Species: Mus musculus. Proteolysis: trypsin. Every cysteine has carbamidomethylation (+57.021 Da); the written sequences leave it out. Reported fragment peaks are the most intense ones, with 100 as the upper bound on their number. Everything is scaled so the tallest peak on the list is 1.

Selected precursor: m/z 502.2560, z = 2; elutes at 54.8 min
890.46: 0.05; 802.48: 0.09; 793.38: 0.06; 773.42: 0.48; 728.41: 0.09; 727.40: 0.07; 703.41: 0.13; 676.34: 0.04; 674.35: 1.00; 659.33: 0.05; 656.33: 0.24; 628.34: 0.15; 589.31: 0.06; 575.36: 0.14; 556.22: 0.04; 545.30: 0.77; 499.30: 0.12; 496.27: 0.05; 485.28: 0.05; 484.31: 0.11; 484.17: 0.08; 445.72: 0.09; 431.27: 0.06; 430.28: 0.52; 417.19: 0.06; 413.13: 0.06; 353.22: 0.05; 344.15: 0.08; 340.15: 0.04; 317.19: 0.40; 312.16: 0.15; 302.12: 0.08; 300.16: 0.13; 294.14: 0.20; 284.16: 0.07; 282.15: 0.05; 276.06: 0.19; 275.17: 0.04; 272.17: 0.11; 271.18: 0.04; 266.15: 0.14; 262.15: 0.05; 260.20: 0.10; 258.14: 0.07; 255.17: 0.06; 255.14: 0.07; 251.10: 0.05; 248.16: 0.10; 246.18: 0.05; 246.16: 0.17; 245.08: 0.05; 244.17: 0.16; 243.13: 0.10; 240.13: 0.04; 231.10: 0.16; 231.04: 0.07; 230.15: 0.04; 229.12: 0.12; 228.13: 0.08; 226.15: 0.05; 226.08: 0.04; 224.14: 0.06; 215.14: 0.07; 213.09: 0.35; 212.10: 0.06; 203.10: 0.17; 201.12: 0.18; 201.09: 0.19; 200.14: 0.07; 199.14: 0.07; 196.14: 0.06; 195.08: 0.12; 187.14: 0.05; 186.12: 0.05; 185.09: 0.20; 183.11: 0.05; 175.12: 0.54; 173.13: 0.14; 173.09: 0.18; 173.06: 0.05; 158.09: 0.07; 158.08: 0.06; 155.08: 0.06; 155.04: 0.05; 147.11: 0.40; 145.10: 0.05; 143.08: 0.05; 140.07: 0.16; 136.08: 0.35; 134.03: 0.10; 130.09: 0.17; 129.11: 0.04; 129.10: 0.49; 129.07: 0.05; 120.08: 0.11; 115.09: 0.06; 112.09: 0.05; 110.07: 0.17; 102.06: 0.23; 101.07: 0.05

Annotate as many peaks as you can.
{"175.12": "y_1 +R", "246.16": "y_2 +A", "317.19": "y_3 +A", "430.28": "y_4 +I", "545.30": "y_5 +D", "674.35": "y_6 +E", "773.42": "y_7 +V", "231.10": "b_2 +ET", "158.09": "y_1-NH3", "656.33": "y_6-H2O", "213.09": "b_2-H2O", "312.16": "b_3-H2O", "556.22": "b_5-H2O", "102.06": "a_1", "203.10": "a_2", "300.16": "int. DIA", "344.15": "int. VED", "112.09": "imm R-NH3", "129.11": "imm R"}

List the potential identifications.
ETVEDIAAR
Reliability: 0.99
Other candidates: none

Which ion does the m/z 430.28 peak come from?
It is y_4 at m/z 430.28: the last 4 residues (IAAR), charge 1+.

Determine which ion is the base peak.
The peak at m/z 674.35 is the ion y_6, which here means the last 6 residues (EDIAAR), charge 1+.